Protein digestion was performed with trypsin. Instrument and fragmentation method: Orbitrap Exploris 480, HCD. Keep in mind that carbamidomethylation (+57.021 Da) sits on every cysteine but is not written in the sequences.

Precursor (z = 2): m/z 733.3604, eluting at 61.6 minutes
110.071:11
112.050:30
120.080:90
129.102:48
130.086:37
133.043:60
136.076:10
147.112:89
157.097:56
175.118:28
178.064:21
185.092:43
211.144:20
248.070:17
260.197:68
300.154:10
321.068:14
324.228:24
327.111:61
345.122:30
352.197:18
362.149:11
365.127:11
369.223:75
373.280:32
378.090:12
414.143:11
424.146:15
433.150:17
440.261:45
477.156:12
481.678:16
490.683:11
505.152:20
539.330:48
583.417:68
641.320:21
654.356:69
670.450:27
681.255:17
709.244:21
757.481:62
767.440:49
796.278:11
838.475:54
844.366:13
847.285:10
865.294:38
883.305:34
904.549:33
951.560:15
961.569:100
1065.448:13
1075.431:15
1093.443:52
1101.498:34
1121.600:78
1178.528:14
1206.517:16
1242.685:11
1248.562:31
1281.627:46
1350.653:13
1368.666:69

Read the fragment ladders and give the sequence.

Precursor: m/z 733.3604; charge: 2+; neutral mass: 1464.706 Da.

From a start of water plus a proton (19.018), the y ions read from the C-terminal end:
y1 147.112: +128.094 = K
y2 260.197: +113.085 = L/I
y3 373.280: +113.083 = L/I
y5 583.417: +210.137 = a mass that would fit L/I + P
y6 670.450: +87.033 = S
y7 757.481: +87.031 = S
y8 904.549: +147.068 = F
y9 961.569: +57.020 = G
y10 1121.600: +160.031 = C(+57.02)
y11 1281.627: +160.027 = C(+57.02)
y12 1368.666: +87.039 = S
The gap from the last y ion to the whole peptide (MH+) is 97.05, which corresponds to P

b series, reading in from the N-terminus, initial value a proton (1.007):
b2 185.092: +184.085 = a mass that would fit P + S
b3 345.122: +160.030 = C(+57.02)
b4 505.152: +160.030 = C(+57.02)
b6 709.244: +204.092 = a mass that would fit F + G
b7 796.278: +87.034 = S
b8 883.305: +87.027 = S
b10 1093.443: +210.138 = a mass that would fit L/I + P
b11 1206.517: +113.074 = L/I
Whole peptide (MH+, less water) minus the last b ion: 241.19 = a mass that would fit K + L/I

Result: PSCCGFSS{210.138}LLK, incomplete where a mass is shown. Each L may be isoleucine.

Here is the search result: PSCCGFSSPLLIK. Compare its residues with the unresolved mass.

PL weighs 210.137, for the gap of 210.138.
The peptide's calculated mass is 1464.711 Da.

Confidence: 99%
Ions assigned:
m/z 120.080: immonium F
m/z 129.102: y1-18
m/z 130.086: y1-17
m/z 133.043: immonium C(cam)
m/z 147.112: y1
m/z 157.097: a2
m/z 185.092: b2
m/z 211.144: PL internal
m/z 248.070: SC internal
m/z 260.197: y2
m/z 321.068: CC internal
m/z 324.228: PLL internal
m/z 327.111: b3-18
m/z 345.122: b3
m/z 365.127: CGF internal
m/z 373.280: y3
m/z 378.090: CCG internal
m/z 477.156: a4
m/z 505.152: b4
m/z 583.417: y5
m/z 641.320: y11^2
m/z 670.450: y6
m/z 709.244: b6
m/z 757.481: y7
m/z 796.278: b7
m/z 865.294: b8-18
m/z 883.305: b8
m/z 904.549: y8
m/z 961.569: y9
m/z 1065.448: a10
m/z 1075.431: b10-18
m/z 1093.443: b10
m/z 1121.600: y10
m/z 1178.528: a11
m/z 1206.517: b11
m/z 1281.627: y11
m/z 1350.653: y12-18
m/z 1368.666: y12